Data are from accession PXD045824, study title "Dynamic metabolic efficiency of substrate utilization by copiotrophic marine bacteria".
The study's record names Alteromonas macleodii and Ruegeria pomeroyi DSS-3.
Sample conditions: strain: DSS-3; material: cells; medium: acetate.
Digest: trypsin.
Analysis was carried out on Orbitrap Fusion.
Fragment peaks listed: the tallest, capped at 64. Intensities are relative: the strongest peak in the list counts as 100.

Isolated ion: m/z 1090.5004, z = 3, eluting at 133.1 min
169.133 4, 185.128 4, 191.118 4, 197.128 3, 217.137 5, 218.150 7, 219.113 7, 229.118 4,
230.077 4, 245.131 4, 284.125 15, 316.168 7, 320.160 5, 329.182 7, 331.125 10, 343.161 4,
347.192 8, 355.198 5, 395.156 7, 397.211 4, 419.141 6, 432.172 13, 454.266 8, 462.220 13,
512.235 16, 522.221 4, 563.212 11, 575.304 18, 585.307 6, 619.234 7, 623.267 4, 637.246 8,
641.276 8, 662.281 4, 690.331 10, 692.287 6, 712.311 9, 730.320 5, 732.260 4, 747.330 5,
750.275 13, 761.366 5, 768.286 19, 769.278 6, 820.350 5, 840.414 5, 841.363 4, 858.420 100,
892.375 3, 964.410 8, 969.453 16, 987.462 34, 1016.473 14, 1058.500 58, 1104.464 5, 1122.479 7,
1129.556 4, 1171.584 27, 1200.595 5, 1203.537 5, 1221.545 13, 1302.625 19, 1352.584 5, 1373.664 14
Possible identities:
#1 FATSDDMPVSAVMTTNDLAMLAEPADLDEAK 99%
Modified residues: none
Formula: C138H221N33O52S3
Matched intensity: 88%
Taxon: Ruegeria pomeroyi
Observed mass: 3268.479 Da
Residues the ladder does not order: F1-A2, S4-D5, P8-V9, S10-A11, T14-L18, A30-K31
Fragment annotation: 218.150 y_2; 347.192 y_3; 462.220 y_4; 575.304 y_5; 690.331 y_6; 761.366 y_7; 858.420 y_8; 987.462 y_9; 1058.500 y_10; 1171.584 y_11; 1302.625 y_12; 1373.664 y_13; 219.113 b_2; 320.160 b_3; 522.221 b_5; 637.246 b_6; 768.286 b_7; 964.410 b_9; 1122.479 b_11; 1221.545 b_12; 1352.584 b_13; 329.182 y_3-H2O; 840.414 y_8-H2O; 969.453 y_9-H2O; 1016.473 y_19-NH3++; 619.234 b_6-H2O; 750.275 b_7-H2O; 1104.464 b_11-H2O; 1203.537 b_12-H2O; 191.118 a_2; 169.133 int. PV-CO; 185.128 int. LA; 197.128 int. PV; 217.137 int. ML-CO; 229.118 int. DL; 230.077 int. ND; 245.131 int. ML; 284.125 int. PAD; 316.168 int. LAM; 331.125 int. TND; 343.161 int. NDL; 355.198 int. PVSA; 397.211 int. PADL; 419.141 int. TSDD; 432.172 int. TTND; 454.266 int. PVSAV; 512.235 int. PADLD; 585.307 int. PVSAVM; 641.276 int. PADLDE